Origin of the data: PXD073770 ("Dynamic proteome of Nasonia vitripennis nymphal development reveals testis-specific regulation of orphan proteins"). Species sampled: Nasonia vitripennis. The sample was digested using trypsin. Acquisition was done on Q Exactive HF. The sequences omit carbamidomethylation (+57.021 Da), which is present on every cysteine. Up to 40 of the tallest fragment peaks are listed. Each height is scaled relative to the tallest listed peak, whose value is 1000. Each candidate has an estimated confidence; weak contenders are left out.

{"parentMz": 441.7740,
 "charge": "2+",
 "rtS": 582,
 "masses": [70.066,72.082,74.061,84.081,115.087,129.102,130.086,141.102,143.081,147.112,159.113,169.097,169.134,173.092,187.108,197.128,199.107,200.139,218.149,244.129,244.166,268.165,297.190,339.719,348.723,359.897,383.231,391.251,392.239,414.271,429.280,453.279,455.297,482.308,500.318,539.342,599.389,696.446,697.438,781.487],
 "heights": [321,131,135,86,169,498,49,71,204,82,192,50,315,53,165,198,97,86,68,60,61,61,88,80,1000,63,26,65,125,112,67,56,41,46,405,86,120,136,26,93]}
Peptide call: VSPVAGKPK
Estimated confidence: 0.99
Calculated mass: 881.5335 Da
Share of listed intensity explained: 72%
Backbone bonds with an ion: 7 of 8
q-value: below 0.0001
Source protein: Uncharacterized protein (A0A7M7QUM1)
Residues: 32-40
Organism: Nasonia vitripennis
Residues whose order the peaks leave open: G6-K7
Assigned peaks:
70.066 → imm(P)
72.082 → imm(V)
84.081 → imm(K-NH3)
129.102 → y1-H2O
130.086 → y1-NH3
147.112 → y1
159.113 → a2
169.097 → b2-H2O
169.134 → internal PV-CO
187.108 → b2
197.128 → internal PV
244.166 → y2
268.165 → internal PVA
348.723 → y7++
383.231 → b4
392.239 → y8++
429.280 → y4
453.279 → internal PVAGK
500.318 → y5
599.389 → y6
696.446 → y7